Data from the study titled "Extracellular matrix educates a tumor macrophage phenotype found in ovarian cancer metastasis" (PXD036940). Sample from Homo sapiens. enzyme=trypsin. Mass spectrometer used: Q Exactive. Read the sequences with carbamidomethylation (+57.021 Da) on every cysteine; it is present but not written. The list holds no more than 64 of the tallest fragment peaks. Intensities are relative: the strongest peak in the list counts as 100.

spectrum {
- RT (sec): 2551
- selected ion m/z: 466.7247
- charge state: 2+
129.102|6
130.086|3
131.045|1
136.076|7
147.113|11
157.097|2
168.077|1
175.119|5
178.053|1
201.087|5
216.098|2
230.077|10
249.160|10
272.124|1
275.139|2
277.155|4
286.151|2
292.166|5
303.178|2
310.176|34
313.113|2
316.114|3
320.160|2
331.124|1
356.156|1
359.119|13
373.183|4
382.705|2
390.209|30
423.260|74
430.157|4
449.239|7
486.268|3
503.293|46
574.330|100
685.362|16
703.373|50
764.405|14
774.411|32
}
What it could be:
#1 [Carbamyl]-DAEALSQR | probable
Monoisotopic mass: 931.4359 Da; Mass error: -1.2 ppm; Bond coverage: 7 of 7; Taxon: Homo sapiens
Peak identities: {"a(1)": 131.045, "y(1)": 175.119, "internal AE": 201.087, "internal SQ": 216.098, "b(2)": 230.077, "internal AEA": 272.124, "y(2)-NH3": 286.151, "y(2)": 303.178, "a(3)": 331.124, "b(3)": 359.119, "y(3)-NH3": 373.183, "y(3)": 390.209, "b(4)": 430.157, "y(4)-NH3": 486.268, "y(4)": 503.293, "y(5)": 574.330, "y(6)-H2O": 685.362, "y(6)": 703.373, "y(7)": 774.411}